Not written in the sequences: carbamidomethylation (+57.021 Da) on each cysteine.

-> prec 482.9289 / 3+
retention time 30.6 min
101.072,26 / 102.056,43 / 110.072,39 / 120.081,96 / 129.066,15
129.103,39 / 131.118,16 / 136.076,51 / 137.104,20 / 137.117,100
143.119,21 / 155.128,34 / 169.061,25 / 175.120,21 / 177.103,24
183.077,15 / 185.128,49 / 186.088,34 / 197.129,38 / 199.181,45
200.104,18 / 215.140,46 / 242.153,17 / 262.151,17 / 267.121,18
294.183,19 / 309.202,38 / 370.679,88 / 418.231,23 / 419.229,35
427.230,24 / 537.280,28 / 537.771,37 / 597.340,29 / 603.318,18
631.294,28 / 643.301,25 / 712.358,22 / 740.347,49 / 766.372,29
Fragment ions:
- y1 +R(+10.01), 185.128
- y3 +NQ, 427.230
- y5 +GL, 597.340
- y6 +D, 712.358
- y4-NH3 2+, 262.151
- y9-H2O 2+, 537.280
- y9-NH3 2+, 537.771
- a1, 102.056
- a2, 215.140
- imm(Q), 101.072
Sequence: EILQDK(+8.01)DGLNQR(+10.01) (toss-up, 45%)

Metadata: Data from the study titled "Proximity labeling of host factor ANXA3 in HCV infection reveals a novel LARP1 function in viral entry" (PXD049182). Cleavage enzyme: trypsin. Which instrument and fragmentation? Q Exactive and HCD.